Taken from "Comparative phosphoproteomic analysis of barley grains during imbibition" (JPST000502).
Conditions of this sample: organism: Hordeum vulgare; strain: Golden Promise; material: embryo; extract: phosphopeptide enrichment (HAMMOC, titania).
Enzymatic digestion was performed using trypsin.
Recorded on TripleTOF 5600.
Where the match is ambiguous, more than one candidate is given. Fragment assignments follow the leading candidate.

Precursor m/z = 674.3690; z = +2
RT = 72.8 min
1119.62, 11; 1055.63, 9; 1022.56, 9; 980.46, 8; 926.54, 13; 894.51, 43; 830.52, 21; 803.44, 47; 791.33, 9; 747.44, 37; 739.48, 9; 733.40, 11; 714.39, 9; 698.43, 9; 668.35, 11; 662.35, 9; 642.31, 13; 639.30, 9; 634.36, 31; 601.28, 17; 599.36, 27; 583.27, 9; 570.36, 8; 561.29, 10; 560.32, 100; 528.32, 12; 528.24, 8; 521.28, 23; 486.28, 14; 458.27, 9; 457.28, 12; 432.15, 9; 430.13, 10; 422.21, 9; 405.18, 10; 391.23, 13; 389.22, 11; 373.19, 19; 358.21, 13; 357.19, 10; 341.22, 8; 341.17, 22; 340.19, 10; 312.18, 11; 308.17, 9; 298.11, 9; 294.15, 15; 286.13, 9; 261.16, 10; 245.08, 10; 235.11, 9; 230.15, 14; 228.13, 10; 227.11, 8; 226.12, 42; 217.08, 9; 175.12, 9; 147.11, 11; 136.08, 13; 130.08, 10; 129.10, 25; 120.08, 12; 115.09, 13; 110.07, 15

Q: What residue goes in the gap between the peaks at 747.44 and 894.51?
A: The gap amounts to 147.07; the matching residue is phenylalanine (F) at residue mass 147.07.

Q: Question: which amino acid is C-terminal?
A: Residue: lysine (K).

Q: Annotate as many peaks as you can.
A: 147.11 = y1 | 422.21 = y3 | 521.28 = y4 | 634.36 = y5 | 747.44 = y6 | 894.51 = y7 | 1022.56 = y8 | 1119.62 = y9 | 560.32 = y9++ | 714.39 = b6 | 926.54 = b8 | 129.10 = y1-H2O | 405.18 = y3-NH3 | 457.28 = y4-CH4SO | 1055.63 = y9-CH4SO | 528.32 = y9-CH4SO++ | 341.22 = int LVQ | 373.19 = int PQF | 389.22 = int QFL | 486.28 = int PQFL | 698.43 = int PQFLLV | 120.08 = immonium F

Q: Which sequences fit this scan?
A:
  LDPQFLLVQM(ox)K	confident

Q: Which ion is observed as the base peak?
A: The m/z 560.32 peak is y9++, meaning the last 9 residues (PQFLLVQMK), charge 2+.

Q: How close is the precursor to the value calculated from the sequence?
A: The mass error is -2.5 ppm, as the calculated m/z is 674.3707.